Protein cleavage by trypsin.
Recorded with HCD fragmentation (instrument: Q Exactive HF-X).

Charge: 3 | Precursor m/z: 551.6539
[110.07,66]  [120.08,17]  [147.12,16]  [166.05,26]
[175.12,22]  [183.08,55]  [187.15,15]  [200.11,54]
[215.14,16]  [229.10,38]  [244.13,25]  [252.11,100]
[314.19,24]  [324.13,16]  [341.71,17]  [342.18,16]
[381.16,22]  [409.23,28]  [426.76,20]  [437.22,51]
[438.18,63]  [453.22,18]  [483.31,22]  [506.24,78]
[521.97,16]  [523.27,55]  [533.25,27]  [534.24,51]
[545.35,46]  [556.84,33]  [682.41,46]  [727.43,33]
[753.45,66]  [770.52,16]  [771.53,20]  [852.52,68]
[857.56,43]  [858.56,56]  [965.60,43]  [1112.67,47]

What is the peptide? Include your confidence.
AQGGNIFIVAHGVTIR
Probability: 99%
Competing matches: n/a

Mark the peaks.
y1 = 175.12; y5 = 545.35; y6 = 682.41; y6^2 = 341.71; y7 = 753.45; y8 = 852.52; y8^2 = 426.76; y9 = 965.60; y9^2 = 483.31; y10 = 1112.67; y10^2 = 556.84; y14^2 = 727.43; b2 = 200.11; b2-NH3 = 183.08; b6-H2O = 523.27; internal TI-CO = 187.15; internal TI = 215.14; internal GGN = 229.10; imm. H = 110.07; imm. F = 120.08

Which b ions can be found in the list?
b2.

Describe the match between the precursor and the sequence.
We calculate m/z 551.6459, so the error is +14.5 ppm.

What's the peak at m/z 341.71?
The peak at m/z 341.71 is y6^2: the last 6 residues (HGVTIR), charge 2+.

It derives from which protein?
phosphoglycerate mutase (2,3-diphosphoglycerate-dependent) (CNY62_04110, A0A1D2LUP8, Brochothrix thermosphacta), residues 164 to 179 (shared; other genes: 1).